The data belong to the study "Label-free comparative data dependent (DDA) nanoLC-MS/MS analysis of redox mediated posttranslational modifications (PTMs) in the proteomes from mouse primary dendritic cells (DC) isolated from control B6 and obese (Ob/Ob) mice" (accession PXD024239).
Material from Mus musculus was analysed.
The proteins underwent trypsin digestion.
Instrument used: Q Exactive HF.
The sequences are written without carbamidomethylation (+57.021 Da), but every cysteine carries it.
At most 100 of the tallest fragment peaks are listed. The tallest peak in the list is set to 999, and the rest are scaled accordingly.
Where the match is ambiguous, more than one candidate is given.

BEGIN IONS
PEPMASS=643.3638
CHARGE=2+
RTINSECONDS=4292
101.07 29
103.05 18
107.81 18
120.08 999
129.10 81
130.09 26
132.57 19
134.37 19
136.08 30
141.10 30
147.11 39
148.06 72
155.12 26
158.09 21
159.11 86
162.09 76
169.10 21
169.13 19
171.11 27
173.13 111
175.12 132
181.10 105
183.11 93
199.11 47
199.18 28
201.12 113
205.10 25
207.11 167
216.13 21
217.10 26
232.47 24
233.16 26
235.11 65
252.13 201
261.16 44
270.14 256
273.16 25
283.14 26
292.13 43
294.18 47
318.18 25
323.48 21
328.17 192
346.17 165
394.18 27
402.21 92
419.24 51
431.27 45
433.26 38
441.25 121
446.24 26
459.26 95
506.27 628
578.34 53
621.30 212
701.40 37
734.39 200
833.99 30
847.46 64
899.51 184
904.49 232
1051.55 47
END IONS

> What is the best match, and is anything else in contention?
{"ISSVPTFLFFK": 0.99}

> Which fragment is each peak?
Imm-F	120.08
b3-H2O	270.14
int. PTF-H2O	328.17
y7	899.51
int. PTF	346.17
y3	441.25
b2	201.12
a2	173.13
int. PTFL	459.26
b2-H2O	183.11
y1-H2O	129.10
y2	294.18
y1	147.11
y5	701.40
y1-NH3	130.09

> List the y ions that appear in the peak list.
y1, y2, y3, y5 and y7.

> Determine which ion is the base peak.
The ion at m/z 120.08 is Imm-F, corresponding to the immonium ion of phenylalanine.

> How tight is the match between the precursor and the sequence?
Using the theoretical m/z of 643.3632, one obtains an error of +1.0 ppm.